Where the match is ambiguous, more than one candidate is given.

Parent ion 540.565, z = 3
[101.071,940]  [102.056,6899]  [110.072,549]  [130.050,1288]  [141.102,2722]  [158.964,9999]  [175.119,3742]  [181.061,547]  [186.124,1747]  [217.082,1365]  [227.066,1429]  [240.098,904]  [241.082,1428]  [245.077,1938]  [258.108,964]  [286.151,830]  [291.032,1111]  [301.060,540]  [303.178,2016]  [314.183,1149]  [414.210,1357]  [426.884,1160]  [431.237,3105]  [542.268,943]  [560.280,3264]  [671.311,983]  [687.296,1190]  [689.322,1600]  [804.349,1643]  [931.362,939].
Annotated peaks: 175.119 [y1 +R], 303.178 [y2 +Q], 431.237 [y3 +Q], 560.280 [y4 +E], 689.322 [y5 +E], 804.349 [y6 +D], 186.124 [b1 +[Carbamidomethyl]-K], 314.183 [b2 +Q], 687.296 [b5 +EED], 931.362 [b7 +ED], 286.151 [y2-NH3], 414.210 [y3-NH3], 542.268 [y4-H2O], 671.311 [y5-H2O], 217.082 [internal-ED-CO], 227.066 [internal-ED-H2O], 240.098 [internal-QE-H2O], 245.077 [internal-ED], 258.108 [internal-QE], 101.071 [immonium Q], 102.056 [immonium E]
Possible sequences:
- [Carbamidomethyl]-KQEEDEDEEQQR (90%)
PTMs: carbamidomethylation on the N-terminus
Chemical formula: C62H98N20O31
Theoretical neutral mass: 1618.6707 Da
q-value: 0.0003

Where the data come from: The digestion used trypsin.